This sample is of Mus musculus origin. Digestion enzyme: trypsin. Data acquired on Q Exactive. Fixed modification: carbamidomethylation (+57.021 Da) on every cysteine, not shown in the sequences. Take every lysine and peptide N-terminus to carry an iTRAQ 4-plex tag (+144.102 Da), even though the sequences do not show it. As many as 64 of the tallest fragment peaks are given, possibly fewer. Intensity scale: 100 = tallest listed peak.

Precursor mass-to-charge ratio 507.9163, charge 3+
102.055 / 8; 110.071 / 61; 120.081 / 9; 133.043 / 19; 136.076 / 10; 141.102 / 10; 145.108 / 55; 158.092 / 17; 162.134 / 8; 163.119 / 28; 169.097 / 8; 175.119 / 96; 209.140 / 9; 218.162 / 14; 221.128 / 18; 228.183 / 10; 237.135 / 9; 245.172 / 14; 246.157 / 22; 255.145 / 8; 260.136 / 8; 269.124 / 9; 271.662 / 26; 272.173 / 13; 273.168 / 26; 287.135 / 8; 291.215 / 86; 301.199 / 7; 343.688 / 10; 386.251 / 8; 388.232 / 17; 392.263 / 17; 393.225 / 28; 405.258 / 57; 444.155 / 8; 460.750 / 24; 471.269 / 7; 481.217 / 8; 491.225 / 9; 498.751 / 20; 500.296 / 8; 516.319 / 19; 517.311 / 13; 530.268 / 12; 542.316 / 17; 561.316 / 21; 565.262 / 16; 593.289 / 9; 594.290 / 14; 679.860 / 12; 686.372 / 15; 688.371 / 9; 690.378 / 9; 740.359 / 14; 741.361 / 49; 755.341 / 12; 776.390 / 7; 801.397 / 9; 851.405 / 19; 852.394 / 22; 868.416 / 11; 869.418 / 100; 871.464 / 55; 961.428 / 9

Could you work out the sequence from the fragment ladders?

A neutral mass of 1520.727 Da follows from the precursor at m/z 507.9163 with charge 3+.

y fragments, read from the C-terminus, starting with one water and one proton (19.018):
y1 291.215: +272.197 = K(+144.10)
y2 405.258: +114.043 = N
y3 542.316: +137.058 = H
y5 686.372: +144.056 = possibly G + S (order not shown)
y6 801.397: +115.025 = D
y7 961.428: +160.031 = C(+57.02)
What is left from the last y ion to MH+: 560.31 = a stretch that the mass alone does not identify

b series, reading in from the N-terminus, initial value a proton (1.007):
b1 246.157: +245.150 = T with the terminal +144.10
b2 393.225: +147.068 = F
b4 561.316: +168.091 = possibly A + P (order not shown)

The steps fix TF<168.091>CD<144.056>HNK, where a mass stands for residues that they leave open.

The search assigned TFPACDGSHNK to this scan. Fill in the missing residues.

168.091 = PA (calculated 168.090)
144.056 = GS (calculated 144.053)
Total: 1520.729 Da calculated, 1520.727 Da from the precursor.

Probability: 0.99
Identified fragments: {"291.22": "y1", "110.07": "Imm-H", "405.26": "y2", "145.11": "whole tag", "393.23": "b2", "271.66": "y3^2+", "246.16": "b1", "561.32": "b4", "133.04": "Imm-C(cam)", "542.32": "y3", "388.23": "y2-NH3", "565.26": "y9^2+", "686.37": "y5", "218.16": "a1", "343.69": "y5^2+", "120.08": "Imm-F", "801.40": "y6", "961.43": "y7", "481.22": "y7^2+", "444.16": "int. PACD"}